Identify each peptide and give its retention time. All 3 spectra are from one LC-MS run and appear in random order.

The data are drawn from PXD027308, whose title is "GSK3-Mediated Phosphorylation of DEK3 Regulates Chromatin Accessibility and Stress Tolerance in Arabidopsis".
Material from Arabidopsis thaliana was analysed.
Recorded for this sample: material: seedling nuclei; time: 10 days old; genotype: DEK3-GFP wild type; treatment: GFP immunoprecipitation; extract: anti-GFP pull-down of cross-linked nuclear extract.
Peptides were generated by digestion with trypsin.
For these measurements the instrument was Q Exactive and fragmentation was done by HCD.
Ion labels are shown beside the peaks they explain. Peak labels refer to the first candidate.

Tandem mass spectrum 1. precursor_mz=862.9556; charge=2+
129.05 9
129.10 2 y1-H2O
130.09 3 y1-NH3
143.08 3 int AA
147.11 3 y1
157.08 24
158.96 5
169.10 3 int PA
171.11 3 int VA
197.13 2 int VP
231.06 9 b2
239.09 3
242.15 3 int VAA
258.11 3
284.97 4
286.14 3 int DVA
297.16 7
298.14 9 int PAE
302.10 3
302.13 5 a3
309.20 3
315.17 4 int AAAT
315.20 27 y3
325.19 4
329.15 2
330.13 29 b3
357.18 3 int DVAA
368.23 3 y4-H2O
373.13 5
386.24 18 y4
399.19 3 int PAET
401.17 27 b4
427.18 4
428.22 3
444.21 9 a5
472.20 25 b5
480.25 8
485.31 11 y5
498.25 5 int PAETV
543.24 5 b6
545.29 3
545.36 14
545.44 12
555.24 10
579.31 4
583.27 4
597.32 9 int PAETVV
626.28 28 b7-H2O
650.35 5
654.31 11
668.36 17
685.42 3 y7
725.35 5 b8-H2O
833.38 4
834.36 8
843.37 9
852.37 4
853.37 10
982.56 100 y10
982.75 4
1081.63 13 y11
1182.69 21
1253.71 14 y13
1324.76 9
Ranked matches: {"DDVAAATVPAETVVAPAK": "secure"}
RT (min): 103.4

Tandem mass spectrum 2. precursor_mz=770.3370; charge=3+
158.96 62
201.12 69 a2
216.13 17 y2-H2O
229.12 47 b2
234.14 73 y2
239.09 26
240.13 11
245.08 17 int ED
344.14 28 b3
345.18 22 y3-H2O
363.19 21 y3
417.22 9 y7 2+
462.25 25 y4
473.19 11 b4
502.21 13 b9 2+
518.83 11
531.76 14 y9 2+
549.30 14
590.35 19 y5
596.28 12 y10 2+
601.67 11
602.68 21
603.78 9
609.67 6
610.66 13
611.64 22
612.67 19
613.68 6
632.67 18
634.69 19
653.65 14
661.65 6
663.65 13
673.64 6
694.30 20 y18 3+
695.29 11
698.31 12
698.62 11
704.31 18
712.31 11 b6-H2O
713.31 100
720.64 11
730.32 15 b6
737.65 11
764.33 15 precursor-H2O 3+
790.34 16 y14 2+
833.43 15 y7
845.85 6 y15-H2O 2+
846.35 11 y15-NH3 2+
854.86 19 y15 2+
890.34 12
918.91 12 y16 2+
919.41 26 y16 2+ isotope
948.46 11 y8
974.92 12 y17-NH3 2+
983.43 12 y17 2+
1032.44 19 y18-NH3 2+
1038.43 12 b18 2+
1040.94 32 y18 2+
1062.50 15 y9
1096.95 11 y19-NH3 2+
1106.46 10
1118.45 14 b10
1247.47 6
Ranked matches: {"VEDEKEGSEDENDNEKVESK": "secure"}
RT (min): 23.5

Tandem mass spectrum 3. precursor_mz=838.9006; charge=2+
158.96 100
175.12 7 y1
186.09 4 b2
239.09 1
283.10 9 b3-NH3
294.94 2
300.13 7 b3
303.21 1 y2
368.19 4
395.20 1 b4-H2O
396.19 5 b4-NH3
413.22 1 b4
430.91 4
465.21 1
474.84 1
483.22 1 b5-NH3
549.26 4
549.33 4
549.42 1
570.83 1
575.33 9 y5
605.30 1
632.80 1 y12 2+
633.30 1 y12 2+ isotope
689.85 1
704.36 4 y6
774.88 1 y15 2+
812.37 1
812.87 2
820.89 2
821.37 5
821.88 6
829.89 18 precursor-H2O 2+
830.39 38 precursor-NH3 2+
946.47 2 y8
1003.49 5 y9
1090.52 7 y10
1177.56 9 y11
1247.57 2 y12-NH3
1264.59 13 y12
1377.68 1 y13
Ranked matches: {"QGNLSSSGNQEGSQKR": "secure"}
RT (min): 14.9